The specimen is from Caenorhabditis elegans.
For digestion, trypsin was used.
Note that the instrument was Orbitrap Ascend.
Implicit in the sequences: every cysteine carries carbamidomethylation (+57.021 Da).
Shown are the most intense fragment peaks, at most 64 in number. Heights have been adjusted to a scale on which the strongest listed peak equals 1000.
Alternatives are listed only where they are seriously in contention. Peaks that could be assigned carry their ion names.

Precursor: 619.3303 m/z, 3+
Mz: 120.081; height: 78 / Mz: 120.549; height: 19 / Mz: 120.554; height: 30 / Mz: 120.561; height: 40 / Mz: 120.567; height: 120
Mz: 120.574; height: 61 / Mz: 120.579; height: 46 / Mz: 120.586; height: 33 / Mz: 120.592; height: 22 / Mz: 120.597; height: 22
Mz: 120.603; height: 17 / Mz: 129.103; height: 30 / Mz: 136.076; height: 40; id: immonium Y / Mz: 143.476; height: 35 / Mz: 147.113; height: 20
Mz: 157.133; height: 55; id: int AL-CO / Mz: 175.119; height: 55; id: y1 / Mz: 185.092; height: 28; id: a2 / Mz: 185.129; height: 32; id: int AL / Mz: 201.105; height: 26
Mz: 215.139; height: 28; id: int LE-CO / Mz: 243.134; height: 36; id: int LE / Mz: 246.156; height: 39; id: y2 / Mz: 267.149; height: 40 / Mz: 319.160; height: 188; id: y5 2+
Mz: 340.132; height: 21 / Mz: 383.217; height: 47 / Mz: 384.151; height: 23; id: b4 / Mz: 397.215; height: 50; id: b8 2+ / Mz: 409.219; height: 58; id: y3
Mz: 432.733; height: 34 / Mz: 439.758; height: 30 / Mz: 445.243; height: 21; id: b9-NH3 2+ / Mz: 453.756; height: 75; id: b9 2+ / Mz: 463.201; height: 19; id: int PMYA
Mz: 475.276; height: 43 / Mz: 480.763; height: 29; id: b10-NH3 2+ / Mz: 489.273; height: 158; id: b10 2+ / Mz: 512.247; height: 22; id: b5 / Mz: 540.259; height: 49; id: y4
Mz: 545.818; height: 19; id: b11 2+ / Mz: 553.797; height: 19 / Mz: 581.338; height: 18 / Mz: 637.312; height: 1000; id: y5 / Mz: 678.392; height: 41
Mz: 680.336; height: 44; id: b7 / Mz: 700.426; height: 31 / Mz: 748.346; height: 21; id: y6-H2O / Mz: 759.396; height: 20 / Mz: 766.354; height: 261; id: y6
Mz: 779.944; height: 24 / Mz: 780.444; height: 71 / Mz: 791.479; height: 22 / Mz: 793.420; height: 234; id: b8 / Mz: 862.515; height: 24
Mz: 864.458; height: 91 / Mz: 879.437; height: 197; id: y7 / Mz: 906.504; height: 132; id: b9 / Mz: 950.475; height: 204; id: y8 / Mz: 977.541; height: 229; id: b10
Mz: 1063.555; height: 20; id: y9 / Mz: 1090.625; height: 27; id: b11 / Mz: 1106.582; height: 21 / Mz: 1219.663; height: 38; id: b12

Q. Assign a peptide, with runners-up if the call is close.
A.
  DPGNKPALIALEPMYAR	99%

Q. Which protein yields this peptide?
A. Mitotic chromosome and X-chromosome-associated protein mix-1 (mix-1, Q09591), residues 683 to 699.

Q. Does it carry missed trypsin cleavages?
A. No missed cleavages.